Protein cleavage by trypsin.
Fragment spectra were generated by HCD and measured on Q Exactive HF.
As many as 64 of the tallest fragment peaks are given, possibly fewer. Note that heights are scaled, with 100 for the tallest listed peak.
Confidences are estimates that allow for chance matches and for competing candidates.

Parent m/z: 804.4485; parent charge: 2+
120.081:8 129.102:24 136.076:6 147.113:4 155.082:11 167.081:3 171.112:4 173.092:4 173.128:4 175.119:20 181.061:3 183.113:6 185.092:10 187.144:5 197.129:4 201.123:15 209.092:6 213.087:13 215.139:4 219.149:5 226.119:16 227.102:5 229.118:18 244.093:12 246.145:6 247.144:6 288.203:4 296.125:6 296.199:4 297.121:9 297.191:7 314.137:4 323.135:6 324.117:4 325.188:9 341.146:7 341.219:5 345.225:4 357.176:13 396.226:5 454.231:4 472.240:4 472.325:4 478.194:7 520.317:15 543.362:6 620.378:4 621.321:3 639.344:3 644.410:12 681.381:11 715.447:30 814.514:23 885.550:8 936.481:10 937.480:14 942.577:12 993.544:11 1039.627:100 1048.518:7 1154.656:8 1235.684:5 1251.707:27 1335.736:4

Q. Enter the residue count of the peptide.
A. Peptide length = 16 residues.

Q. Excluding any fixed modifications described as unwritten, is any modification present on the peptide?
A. None.

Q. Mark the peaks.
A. 175.119 (y1), 288.203 (y2), 472.325 (y4), 543.362 (y5), 644.410 (y6), 715.447 (y7), 814.514 (y8), 885.550 (y9), 942.577 (y10), 1039.627 (y11), 520.317 (y11^2), 1154.656 (y12), 1251.707 (y13), 229.118 (b2), 357.176 (b3), 454.231 (b4), 681.381 (y14-18^2), 201.123 (a2), 155.082 (int. PG), 171.112 (int. AV), 173.092 (int. AT), 185.092 (int. PD-28), 213.087 (int. PD), 226.119 (int. QP), 244.093 (int. DQ), 325.188 (int. PGAV), 341.146 (int. DQP), 396.226 (int. PGAVA)

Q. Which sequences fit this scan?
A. {"LDQPDPGAVATAAILR": 0.99}

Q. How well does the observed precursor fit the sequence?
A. The deviation from the calculated m/z of 804.4412 is +9.1 ppm.

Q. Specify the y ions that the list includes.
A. y1, y2, y4, y5, y6, y7, y8, y9, y10, y11, y12 and y13.

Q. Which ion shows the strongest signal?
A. The signal at m/z 1039.627 corresponds to y11, namely the last 11 residues (PGAVATAAILR), charge 1+.